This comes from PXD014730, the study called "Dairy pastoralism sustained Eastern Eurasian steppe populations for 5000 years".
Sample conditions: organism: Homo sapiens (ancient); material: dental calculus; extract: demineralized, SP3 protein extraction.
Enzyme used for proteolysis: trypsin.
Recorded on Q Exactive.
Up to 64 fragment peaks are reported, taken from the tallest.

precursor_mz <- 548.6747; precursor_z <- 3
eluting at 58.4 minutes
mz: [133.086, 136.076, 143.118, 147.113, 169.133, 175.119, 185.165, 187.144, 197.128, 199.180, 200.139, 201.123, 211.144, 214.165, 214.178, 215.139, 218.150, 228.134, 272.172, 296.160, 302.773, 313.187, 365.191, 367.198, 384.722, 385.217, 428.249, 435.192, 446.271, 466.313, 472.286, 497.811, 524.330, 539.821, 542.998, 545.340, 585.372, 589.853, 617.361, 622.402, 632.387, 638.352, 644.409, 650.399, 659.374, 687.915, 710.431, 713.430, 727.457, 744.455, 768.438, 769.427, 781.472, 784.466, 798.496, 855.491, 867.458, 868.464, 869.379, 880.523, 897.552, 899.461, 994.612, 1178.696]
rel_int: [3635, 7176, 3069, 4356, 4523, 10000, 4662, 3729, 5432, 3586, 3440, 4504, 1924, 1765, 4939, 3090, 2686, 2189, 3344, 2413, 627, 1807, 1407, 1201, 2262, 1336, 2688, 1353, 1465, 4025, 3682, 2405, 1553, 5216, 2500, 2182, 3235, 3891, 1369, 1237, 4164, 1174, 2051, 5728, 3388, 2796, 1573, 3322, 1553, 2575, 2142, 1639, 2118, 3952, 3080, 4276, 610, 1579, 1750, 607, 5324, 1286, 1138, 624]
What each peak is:
175.119 → y1
272.172 → y2
727.457 → y6
798.496 → y7
897.552 → y8
994.612 → y9
497.811 → y9²⁺
1178.696 → y11
589.853 → y11²⁺
687.915 → y13²⁺
744.455 → y14²⁺
466.313 → b4
650.399 → b6
524.330 → y4-NH3
710.431 → y6-NH3
781.472 → y7-NH3
880.523 → y8-NH3
632.387 → b6-H2O
622.402 → a6
542.998 → prec-NH3³⁺
Likeliest peptide: RLPVPSPVASVIRPR (0.99)
Modified residues: none | Formula: C74H130N24O18 | Theoretical neutral mass: 1642.9995 Da | Error: +1.7 ppm | Intensity explained: 33% | Cleavages seen: 9 of 14 | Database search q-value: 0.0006 | Order not fixed by the main ion series: P3-V4, P5-S6, S10-R13